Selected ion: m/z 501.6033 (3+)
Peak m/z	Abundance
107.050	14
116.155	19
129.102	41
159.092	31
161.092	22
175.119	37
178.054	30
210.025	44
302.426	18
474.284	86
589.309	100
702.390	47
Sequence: TSKQENLLDWLR - probable
Elemental formula: C66H107N19O21
Precursor error: -0.5 ppm
Matched intensity: 66%
Bonds covered: 5 of 11
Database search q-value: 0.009
Observed mass: 1501.788 Da
Fragment matches:
ion	m/z
y4	589.309
y3	474.284
y5	702.390
y1	175.119
b3++	159.092
a2	161.092

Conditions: Protease used: trypsin. Measurements were performed with Orbitrap Fusion as the instrument. The peak lists were processed by MaxQuant, which moves fragments of known charge to their 1+ m/z.